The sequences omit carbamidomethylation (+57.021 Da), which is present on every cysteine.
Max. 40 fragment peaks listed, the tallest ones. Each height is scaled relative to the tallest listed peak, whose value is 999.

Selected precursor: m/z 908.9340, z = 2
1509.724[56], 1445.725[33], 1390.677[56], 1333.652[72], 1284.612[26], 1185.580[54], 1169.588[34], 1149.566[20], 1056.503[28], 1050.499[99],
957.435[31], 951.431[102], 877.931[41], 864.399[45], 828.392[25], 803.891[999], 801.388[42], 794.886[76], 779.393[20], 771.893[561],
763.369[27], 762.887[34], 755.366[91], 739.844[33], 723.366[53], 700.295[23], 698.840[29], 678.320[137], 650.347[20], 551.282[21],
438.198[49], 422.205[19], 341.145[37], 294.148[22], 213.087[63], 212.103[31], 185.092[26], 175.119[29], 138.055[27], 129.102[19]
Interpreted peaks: 175.119: y1+, 678.320: y5+, 801.388: y14++, 864.399: y6+, 951.431: y7+, 1050.499: y8+, 1149.566: y9+, 1333.652: y11+, 1390.677: y12+, 1509.724: b15-H2O+
Best hit: AGSPNGPSVVSWPQYDR, near certain, 99%
Chemical formula: C80H117N23O26; Calculated monoisotopic mass: 1815.8540 Da; Taxon: Dicentrarchus labrax; Neutral mass: 1815.853 Da

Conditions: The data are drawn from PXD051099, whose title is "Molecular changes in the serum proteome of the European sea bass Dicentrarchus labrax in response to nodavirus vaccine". Biological source: Dicentrarchus labrax. Recorded for this sample: material: blood serum. The sample was digested using trypsin. Recorded on Orbitrap Exploris 480.